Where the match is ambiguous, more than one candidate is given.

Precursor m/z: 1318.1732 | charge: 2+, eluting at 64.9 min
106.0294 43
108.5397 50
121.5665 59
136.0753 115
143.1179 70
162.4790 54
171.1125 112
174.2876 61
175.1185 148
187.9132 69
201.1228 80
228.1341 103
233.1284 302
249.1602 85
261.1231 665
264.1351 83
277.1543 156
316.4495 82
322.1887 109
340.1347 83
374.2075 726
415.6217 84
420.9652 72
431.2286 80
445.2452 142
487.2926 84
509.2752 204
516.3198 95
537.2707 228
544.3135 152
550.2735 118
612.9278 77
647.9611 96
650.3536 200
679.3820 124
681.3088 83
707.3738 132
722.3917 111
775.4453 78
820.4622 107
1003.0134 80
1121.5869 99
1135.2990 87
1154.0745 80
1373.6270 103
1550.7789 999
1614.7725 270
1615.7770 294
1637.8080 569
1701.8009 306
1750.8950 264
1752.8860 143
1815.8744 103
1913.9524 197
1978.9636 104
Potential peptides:
  VALPYLYLSPM[Oxidation]YSLVN[Deamidated]LMFNNR | 40%
  VALPYLYLSPM[Oxidation]YSLVNLMFNNR selected as M+1 | 30%
Deamidation and a 13C precursor both add about 1 Da.
Fragment matches for the leading candidate: 136.0753: Imm-Y | 143.1179: a2+ | 171.1125: b2+ | 175.1185: y1+ | 516.3198: a5+ | 544.3135: b5+ | 550.2735: y4+ | 681.3088: y5+ | 820.4622: b7+ | 1121.5869: y9+ | 1615.7770: y13+ | 1815.8744: y15+ | 1978.9636: y16+

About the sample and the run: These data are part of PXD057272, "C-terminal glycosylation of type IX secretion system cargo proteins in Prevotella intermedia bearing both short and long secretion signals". Sample species: Prevotella intermedia ATCC 25611 = DSM 20706. enzyme=trypsin. The peptides were measured on Orbitrap Fusion Lumos.